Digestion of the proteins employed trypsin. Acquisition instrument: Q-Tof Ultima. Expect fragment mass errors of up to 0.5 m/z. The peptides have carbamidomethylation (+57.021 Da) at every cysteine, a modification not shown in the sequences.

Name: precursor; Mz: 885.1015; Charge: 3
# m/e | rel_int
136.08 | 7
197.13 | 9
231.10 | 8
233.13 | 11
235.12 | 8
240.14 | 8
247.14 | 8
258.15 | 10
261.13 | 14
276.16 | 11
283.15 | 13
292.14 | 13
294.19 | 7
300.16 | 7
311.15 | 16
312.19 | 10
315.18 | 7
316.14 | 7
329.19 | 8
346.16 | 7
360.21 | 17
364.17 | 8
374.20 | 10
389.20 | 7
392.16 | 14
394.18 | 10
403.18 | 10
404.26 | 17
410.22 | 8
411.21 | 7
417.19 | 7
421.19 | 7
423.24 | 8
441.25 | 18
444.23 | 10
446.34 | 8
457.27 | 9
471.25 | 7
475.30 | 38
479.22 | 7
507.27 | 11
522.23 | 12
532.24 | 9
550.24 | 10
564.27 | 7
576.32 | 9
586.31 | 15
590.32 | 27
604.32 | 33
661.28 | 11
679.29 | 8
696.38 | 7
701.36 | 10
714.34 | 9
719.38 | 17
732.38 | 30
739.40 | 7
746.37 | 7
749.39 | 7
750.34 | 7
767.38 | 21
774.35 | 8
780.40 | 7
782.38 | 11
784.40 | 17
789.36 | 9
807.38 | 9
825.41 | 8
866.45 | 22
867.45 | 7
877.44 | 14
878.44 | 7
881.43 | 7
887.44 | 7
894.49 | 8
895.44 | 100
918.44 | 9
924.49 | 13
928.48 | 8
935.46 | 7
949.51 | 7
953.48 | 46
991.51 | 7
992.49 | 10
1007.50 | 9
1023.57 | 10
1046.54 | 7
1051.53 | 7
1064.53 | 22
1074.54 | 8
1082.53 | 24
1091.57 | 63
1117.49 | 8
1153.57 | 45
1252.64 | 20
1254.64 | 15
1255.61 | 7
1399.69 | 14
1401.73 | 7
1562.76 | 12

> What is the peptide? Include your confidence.
YPITEYQPVYFVAESFEDAKEK
ID confidence: 0.98

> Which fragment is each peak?
a2+: 233.13
y2-H2O+: 258.15
b2+: 261.13
y2+: 276.16
a3+: 346.16
y6++: 360.21
b3+: 374.20
y3+: 404.26
b4-H2O+ or y4-H2O+: 457.27
y4+ or b4+: 475.30
a5+: 576.32
b5-H2O+: 586.31
y5+: 590.32
b5+: 604.32
b11++ or y6-H2O+: 701.36
y6+: 719.38
a6+: 739.40
b6-H2O+: 749.39
b6+: 767.38
y7+: 866.45
b7-H2O+: 877.44
b15++: 894.49
b7+: 895.44
y8+: 953.48
b8+: 992.49
b17-H2O++: 1023.57
y9-H2O+: 1064.53
b9-NH3+: 1074.54
y9+: 1082.53
b9+: 1091.57
y10+: 1153.57
y11+: 1252.64
b10+: 1254.64
b10+ M+1: 1255.61
y12+: 1399.69
b11+: 1401.73
y13+: 1562.76

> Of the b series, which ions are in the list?
b2, b3, b5, b6, b7, b8, b9, b10, b11 and b15.

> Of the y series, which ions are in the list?
y2, y3, y5, y6, y7, y8, y9, y10, y11, y12 and y13.

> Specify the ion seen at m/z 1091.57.
mz=1091.57; ion=b9+; description=the first 9 residues (YPITEYQPV), charge 1+

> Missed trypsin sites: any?
After K20; 1 in total.